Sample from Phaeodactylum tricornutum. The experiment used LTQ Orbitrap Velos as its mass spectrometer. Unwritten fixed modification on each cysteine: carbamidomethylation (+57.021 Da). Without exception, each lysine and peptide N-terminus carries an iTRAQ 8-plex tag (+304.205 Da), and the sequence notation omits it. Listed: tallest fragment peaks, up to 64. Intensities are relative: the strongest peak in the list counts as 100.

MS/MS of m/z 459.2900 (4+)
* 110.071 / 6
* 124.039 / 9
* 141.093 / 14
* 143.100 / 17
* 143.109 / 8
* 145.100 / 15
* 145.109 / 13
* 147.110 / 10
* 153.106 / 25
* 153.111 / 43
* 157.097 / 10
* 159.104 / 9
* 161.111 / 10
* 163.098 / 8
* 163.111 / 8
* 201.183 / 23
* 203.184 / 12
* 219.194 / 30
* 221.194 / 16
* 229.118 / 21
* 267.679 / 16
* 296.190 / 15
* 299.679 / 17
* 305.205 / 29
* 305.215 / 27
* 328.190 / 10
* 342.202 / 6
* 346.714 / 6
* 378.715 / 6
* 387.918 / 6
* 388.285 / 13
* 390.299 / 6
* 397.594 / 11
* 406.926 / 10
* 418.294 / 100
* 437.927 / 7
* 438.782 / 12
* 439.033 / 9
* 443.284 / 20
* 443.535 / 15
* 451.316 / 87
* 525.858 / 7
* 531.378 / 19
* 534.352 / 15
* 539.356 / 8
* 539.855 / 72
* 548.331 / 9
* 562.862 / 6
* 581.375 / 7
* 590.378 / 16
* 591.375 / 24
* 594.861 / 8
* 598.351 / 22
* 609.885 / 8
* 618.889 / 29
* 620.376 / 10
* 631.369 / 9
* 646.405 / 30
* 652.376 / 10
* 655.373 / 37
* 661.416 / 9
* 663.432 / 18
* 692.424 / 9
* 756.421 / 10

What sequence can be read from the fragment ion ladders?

Charge 4+ and m/z 459.2900 put the neutral mass of the precursor at 1833.131 Da.

y ions, from the C-terminus, starting at water plus a proton (19.018):
y1 451.316: +432.298 = K(+304.21)
y2 598.351: +147.035 = M(+15.99)
y3 655.373: +57.022 = G
y4 756.421: +101.048 = T
Remainder from the last y ion to MH+: 1077.72 = residues not identified by this step

b series, read from the N-terminus, beginning at a proton (1.007):
b1 418.294: +417.287 = L/I with the terminal +304.21
b2 531.378: +113.084 = L/I
b3 646.405: +115.027 = D

Across the two ladders, b 646.405 to the complement of y 756.421: 432.32 = K(+304.21)

Result: ILDKTGM[+15.9949]K, 1833.116 Da (calculated). The ladders do not distinguish L from I.

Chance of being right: 0.99
Peak identities: y1+ +K (451.316); y2+ +M[+15.9949] (598.351); y2++ (299.679); y3+ +G (655.373); y3++ (328.190); y4+ +T (756.421); y4++ (378.715); y5++ +K (594.861); y6++ +D (652.376); b1+ +I (418.294); b2+ +L (531.378); b3+ +D (646.405); b4++ +K (539.855); b5++ +T (590.378); b6++ +G (618.889); y2-CH4SO+ (534.352); y2-CH4SO++ (267.679); y3-CH4SO+ (591.375); y3-CH4SO++ (296.190); y4-CH4SO+ (692.424); y4-CH4SO++ (346.714); y5-CH4SO++ (562.862); y6-CH4SO++ (620.376); b5-H2O++ (581.375); b6-H2O++ (609.885); a1+ (390.299); parent-CH4SO++++ (443.284); LD internal (229.118); DK internal (548.331); LDK internal (661.416); tag ion (305.215); parent-CH4SO++++ isotope (443.535)